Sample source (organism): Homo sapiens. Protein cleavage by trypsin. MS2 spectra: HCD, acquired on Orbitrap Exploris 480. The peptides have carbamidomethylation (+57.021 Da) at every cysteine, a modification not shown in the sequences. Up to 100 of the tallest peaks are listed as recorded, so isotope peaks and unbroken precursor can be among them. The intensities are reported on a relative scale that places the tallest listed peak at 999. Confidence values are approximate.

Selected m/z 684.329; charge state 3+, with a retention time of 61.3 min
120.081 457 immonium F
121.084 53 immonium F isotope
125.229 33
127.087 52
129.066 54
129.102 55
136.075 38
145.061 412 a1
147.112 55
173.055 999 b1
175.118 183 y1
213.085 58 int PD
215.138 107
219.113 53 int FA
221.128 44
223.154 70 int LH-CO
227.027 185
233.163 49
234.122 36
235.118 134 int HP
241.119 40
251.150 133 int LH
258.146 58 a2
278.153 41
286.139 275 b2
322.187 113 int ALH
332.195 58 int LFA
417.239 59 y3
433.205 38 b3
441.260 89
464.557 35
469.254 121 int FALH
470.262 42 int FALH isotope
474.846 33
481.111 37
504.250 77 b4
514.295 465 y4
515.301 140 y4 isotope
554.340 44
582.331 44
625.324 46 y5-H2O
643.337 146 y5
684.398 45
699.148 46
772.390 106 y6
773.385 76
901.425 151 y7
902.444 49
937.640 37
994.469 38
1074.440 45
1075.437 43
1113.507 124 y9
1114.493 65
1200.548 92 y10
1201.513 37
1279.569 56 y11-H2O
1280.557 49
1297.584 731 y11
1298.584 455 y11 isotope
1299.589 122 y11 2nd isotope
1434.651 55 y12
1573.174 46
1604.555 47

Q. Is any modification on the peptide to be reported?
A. Yes. Modification list: carbamylation on the N-terminus.

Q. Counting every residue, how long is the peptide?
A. Peptide length = 17 residues.

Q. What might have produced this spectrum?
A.
1. [+43.0058]-ELFALHPSPDEEEPIER, probability 90%

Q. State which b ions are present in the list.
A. b1, b2, b3 and b4.

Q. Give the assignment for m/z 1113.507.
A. The peak at m/z 1113.507 comes from y9, that is, the last 9 residues (PDEEEPIER), charge 1+.

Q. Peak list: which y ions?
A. y1, y3, y4, y5, y6, y7, y9, y10, y11 and y12.

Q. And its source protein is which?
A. Dedicator of cytokinesis protein 7 (DOCK7, Q96N67), residues 234 to 250.